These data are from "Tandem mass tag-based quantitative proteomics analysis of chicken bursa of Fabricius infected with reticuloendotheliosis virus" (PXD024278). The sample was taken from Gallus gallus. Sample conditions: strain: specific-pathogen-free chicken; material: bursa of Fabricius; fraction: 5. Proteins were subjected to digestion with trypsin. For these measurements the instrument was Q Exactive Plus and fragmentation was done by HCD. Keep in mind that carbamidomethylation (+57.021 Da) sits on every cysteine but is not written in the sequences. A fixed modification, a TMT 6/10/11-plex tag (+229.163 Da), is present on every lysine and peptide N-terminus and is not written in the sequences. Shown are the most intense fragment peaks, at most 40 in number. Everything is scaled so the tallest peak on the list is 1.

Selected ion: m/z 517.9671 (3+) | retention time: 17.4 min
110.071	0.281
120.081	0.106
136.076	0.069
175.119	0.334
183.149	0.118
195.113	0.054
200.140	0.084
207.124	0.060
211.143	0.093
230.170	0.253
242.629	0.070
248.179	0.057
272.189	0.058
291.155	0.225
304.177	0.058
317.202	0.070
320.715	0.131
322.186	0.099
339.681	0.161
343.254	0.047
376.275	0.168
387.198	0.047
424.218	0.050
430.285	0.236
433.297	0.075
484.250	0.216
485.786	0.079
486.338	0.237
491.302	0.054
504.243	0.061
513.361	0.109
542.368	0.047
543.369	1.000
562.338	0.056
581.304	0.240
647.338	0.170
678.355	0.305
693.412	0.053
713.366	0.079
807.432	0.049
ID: SILPPHPPPPDR (confidence 0.99)
PTMs: only the fixed ones | Chemical formula: C69[13C]4H115N18[15N]O18 | Mass error: +1.5 ppm | Intensity explained: 65% | Stretches of unproven order: P4-H6, P10-D11
Peak annotations:
110.071	0.281 <imm. H>
120.081	0.106 <?>
136.076	0.069 <?>
175.119	0.334 <y1>
183.149	0.118 <int(LP-CO)>
195.113	0.054 <int(PP)>
200.140	0.084 <?>
207.124	0.060 <?>
211.143	0.093 <int(LP)>
230.170	0.253 <tag ion>
242.629	0.070 <y4^2+>
248.179	0.057 <?>
272.189	0.058 <?>
291.155	0.225 <y5^2+>
304.177	0.058 <?>
317.202	0.070 <b1>
320.715	0.131 <?>
322.186	0.099 <?>
339.681	0.161 <y6^2+>
343.254	0.047 <?>
376.275	0.168 <?>
387.198	0.047 <y3>
424.218	0.050 <?>
430.285	0.236 <b2>
433.297	0.075 <?>
484.250	0.216 <y4>
485.786	0.079 <?>
486.338	0.237 <?>
491.302	0.054 <?>
504.243	0.061 <int(PPPPD)>
513.361	0.109 <?>
542.368	0.047 <?>
543.369	1.000 <b3>
562.338	0.056 <?>
581.304	0.240 <y5>
647.338	0.170 <?>
678.355	0.305 <y6>
693.412	0.053 <?>
713.366	0.079 <?>
807.432	0.049 <?>